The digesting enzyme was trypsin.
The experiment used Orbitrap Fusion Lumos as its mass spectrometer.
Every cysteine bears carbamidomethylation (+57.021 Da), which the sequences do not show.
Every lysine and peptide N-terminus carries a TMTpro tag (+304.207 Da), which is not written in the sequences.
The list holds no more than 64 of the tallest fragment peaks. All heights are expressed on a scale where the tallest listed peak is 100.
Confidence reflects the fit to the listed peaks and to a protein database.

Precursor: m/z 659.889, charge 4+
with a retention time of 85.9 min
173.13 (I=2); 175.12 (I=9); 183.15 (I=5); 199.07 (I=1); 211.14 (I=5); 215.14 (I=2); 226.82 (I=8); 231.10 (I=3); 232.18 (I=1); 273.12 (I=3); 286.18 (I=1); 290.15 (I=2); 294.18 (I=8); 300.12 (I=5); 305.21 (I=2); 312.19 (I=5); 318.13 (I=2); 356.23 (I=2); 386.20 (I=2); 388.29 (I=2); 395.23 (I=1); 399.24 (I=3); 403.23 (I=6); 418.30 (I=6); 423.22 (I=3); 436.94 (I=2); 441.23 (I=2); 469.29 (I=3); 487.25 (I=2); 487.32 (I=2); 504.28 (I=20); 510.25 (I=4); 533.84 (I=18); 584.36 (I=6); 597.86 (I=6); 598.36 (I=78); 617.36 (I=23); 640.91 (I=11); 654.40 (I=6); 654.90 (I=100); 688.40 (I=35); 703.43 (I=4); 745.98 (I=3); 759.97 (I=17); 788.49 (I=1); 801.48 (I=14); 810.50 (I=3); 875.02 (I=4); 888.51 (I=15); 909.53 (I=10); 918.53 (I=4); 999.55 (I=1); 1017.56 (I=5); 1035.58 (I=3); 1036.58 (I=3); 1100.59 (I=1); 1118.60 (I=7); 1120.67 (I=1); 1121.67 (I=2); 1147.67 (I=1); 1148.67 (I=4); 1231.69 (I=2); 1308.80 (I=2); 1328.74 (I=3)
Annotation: 175.12 (y1) | 290.15 (y2) | 403.23 (y3) | 504.28 (y4) | 617.36 (y5) | 688.40 (y6) | 801.48 (y7) | 888.51 (y8) | 1017.56 (y9) | 1118.60 (y10) | 1231.69 (y11) | 1328.74 (y12) | 418.30 (b1) | 533.84 (b4++) | 598.36 (b5++) | 1308.80 (b6) | 654.90 (b6++) | 703.43 (b7++) | 759.97 (b8++) | 810.50 (b9++) | 875.02 (b10++) | 918.53 (b11++) | 273.12 (y2-NH3) | 386.20 (y3-NH3) | 487.25 (y4-NH3) | 999.55 (y9-H2O) | 1100.59 (y10-H2O) | 487.32 (b2-H2O) | 909.53 (b11-H2O++) | 183.15 (LP-CO internal) | 211.14 (LP internal) | 215.14 (LT internal) | 231.10 (TE internal) | 286.18 (ALT internal) | 294.18 (PLT-H2O internal) | 300.12 (TES-H2O internal) | 312.19 (PLT internal) | 318.13 (TES internal) | 441.23 (PLTE internal) | 305.21 (tag ion)
Peptide: LSEKELPLTESLALTIDR [99%]
Theoretical neutral mass: 2635.5293 Da
Intensity explained: 84%
Bond coverage: 15 of 17
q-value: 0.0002
Precursor neutral mass: 2635.527 Da